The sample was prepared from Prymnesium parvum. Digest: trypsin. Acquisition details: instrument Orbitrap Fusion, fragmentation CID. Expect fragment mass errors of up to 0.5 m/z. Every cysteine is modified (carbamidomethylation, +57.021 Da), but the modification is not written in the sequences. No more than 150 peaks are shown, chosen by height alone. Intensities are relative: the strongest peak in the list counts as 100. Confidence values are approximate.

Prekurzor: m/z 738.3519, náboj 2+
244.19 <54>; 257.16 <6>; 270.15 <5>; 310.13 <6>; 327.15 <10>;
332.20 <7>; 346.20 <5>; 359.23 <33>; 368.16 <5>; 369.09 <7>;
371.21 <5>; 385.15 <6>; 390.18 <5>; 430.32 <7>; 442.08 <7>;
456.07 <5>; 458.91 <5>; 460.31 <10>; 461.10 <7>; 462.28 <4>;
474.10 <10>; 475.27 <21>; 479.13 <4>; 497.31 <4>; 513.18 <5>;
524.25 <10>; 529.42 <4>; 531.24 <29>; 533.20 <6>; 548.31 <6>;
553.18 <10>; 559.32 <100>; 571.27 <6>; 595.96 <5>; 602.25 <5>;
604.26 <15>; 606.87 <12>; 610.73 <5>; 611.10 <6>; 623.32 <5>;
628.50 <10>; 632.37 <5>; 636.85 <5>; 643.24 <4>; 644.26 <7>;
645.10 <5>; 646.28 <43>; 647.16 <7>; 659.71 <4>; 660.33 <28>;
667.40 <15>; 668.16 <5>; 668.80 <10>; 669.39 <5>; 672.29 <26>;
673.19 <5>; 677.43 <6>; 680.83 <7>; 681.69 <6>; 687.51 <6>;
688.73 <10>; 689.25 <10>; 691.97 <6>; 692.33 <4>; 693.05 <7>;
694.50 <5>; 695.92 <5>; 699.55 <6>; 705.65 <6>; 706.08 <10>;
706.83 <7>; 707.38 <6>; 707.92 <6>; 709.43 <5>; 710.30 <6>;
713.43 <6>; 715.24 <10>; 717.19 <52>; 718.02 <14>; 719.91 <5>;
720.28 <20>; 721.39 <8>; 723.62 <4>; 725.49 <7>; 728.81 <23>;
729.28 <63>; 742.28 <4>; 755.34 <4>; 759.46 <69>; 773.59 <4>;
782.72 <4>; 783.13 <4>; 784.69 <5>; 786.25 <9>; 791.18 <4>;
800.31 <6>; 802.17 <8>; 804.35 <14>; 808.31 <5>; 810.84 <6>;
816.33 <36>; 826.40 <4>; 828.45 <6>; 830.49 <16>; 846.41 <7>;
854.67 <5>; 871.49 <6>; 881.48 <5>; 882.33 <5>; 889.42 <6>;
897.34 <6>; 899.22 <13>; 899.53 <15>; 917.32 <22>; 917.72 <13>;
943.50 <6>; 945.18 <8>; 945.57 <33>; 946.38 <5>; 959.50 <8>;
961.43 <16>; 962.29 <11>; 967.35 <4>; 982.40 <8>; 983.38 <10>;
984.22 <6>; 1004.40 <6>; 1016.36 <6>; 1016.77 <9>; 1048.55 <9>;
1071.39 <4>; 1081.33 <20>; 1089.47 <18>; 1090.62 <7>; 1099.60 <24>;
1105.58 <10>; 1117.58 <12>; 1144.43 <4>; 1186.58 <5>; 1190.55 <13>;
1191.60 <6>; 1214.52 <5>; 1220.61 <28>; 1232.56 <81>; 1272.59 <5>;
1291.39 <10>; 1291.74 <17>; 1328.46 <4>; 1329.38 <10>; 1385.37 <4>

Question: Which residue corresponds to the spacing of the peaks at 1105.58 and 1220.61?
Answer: Observed 115.03, residue mass 115.03, matched to aspartate (D).

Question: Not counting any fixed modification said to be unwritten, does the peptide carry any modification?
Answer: No, there is none to report.

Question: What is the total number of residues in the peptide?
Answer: It has 14 residues.

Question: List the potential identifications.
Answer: ALADCDASISIDPK, probability 0.99

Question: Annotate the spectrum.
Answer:
y2+ 244.19
y3+ 359.23
b4+ 371.21
b5-H2O+ 513.18
b5+ 531.24
y5+ 559.32
b6+ 646.28
b6+ iso1 647.16
y6+ 672.29
y6+ iso1 673.19
b7+ 717.19
b7+ iso1 718.02
p-H2O++ 729.28
y7+ 759.46
b8-H2O+ 786.25
b8+ 804.35
y8+ 830.49
b9+ 917.32
y9+ 945.57
y9+ iso1 946.38
b10+ 1004.40
b11-H2O+ 1099.60
y10+ 1105.58
b11+ 1117.58
b12-H2O+ 1214.52
y11+ 1220.61
b12+ 1232.56
y12+ 1291.74

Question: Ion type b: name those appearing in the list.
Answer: b4, b5, b6, b7, b8, b9, b10, b11 and b12.

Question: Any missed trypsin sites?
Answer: No site was missed.